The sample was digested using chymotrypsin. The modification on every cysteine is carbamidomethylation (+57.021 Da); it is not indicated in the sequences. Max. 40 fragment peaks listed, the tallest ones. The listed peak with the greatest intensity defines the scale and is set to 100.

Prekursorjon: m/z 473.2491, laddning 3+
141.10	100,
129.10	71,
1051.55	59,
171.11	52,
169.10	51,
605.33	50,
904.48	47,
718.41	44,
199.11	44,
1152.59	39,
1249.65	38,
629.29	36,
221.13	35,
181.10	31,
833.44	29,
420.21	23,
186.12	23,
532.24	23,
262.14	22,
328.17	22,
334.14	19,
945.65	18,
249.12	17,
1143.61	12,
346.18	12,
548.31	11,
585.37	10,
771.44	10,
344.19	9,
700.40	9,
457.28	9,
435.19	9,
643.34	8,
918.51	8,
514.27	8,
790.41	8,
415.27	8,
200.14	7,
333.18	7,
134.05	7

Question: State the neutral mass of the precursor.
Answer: By the relation M = (m/z − 1.00728) × 3, M is 1416.725 Da.

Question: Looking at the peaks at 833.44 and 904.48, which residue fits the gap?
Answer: Spacing 71.04 -> alanine (A), residue mass 71.04.

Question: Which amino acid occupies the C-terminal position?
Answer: Residue: aspartate (D).

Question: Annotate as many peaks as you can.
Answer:
134.05: y1+
262.14: y2+
333.18: y3+
420.21: y4+
548.31: y5+
605.33: y6+
718.41: y7+
833.44: y8+
904.48: y9+
1051.55: y10+
1152.59: y11+
1249.65: y12+
169.10: b2+
514.27: b5+
700.40: y7-H2O+
141.10: a2+
171.11: int(LG)
181.10: int(PT-H2O)
186.12: int(GK)
199.11: int(PT)
200.14: int(AK)
221.13: int(TF-CO)
249.12: int(TF)
328.17: int(PTF-H2O)
334.14: int(FAD)
344.19: int(GKSA)
346.18: int(PTF)
415.27: int(KSAK)
435.19: int(TFAD)
532.24: int(PTFAD)
629.29: int(PPTFAD)

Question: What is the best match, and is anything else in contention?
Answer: APPTFADLGKSAKD 0.99

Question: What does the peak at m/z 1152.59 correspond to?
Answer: m/z 1152.59: y11+, the last 11 residues (TFADLGKSAKD), charge 1+.